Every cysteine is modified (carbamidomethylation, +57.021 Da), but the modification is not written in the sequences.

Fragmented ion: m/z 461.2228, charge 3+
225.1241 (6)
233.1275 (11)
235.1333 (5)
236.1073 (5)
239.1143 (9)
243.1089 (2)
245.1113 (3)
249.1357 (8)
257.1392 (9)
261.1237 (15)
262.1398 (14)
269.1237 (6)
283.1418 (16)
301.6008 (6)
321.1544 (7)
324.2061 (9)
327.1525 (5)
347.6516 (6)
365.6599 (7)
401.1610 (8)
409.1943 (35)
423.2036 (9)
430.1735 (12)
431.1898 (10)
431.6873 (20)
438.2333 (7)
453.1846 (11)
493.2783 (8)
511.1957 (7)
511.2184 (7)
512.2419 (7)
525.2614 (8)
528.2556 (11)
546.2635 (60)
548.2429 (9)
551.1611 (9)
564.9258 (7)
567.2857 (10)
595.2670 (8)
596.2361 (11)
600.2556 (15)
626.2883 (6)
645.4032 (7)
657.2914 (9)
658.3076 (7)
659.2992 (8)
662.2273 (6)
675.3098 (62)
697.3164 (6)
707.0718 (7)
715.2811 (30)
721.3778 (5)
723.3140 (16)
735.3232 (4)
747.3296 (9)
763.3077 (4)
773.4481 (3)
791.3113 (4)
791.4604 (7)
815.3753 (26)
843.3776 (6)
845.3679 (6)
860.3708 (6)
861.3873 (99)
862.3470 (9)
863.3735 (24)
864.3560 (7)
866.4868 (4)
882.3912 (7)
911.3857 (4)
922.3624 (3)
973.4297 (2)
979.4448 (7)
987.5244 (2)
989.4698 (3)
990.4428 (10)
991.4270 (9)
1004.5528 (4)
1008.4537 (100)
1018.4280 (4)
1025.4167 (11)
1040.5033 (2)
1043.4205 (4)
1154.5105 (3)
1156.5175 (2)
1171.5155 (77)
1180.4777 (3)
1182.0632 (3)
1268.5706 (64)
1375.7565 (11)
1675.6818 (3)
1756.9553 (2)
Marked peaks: y2 +DK at 262.1398; y4 +HF at 546.2635; y5 +E at 675.3098; y6 +W at 861.3873; y6(2+) at 431.1898; y7 +F at 1008.4537; y8 +Y at 1171.5155; y9 +P at 1268.5706; y2-NH3 at 245.1113; y4-H2O at 528.2556; y5-H2O at 657.2914; y6-H2O at 843.3776; y7-H2O at 990.4428; y7-NH3 at 991.4270; internal PY-CO at 233.1275; internal PY at 261.1237; internal WEH at 453.1846; internal FWEH at 600.2556; internal PYFWE at 723.3140; internal PYFWEH at 860.3708
Interpretation: LPYFWEHFDK - 0.99
Mods: none
Molecular formula: C70H88N14O16
Precursor error: -2.7 ppm
Matched intensity: 52%
Residues whose order the peaks leave open: H7-F8, D9-K10

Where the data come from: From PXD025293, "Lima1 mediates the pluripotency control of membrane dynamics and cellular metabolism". The sample under study is from Mus musculus. Experimental condition: treatment: proximity-dependent biotinylation of Lima1 interactors; extract: anti-biotin antibody enrichment of biotinylated peptides. Proteins were proteolysed with trypsin. Instrument for these spectra: timsTOF Pro. Fragment peaks have been charge-reduced to 1+ wherever their charge could be determined.